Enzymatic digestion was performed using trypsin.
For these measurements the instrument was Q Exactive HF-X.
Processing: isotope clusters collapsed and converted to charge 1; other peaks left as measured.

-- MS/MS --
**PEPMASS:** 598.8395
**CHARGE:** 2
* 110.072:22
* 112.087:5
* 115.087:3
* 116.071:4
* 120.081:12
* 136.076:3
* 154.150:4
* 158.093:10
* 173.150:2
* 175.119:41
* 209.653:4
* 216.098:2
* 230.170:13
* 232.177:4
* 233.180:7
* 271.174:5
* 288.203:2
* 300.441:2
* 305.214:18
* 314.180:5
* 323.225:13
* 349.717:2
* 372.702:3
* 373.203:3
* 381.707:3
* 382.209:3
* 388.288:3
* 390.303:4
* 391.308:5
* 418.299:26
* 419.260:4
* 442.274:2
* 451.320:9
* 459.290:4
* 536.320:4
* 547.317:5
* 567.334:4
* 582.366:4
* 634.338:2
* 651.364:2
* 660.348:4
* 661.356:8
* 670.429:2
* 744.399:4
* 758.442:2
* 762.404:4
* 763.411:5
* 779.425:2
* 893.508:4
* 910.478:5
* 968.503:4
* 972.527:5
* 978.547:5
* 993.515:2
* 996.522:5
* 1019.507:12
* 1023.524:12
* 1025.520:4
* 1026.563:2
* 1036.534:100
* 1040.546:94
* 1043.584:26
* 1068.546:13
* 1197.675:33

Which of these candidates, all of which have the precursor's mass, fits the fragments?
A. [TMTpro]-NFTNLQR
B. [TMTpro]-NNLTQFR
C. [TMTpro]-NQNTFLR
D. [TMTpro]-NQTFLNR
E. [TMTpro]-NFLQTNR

C.

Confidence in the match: very high, 98%
Peak annotations: 112.087 immonium R-NH3, 120.081 immonium F, 158.093 y1-NH3, 175.119 y1, 271.174 y2-NH3, 288.203 y2, 305.214 whole tag, 419.260 b1, 536.320 y4, 547.317 b2, 661.356 b3, 744.399 b4-H2O, 762.404 b4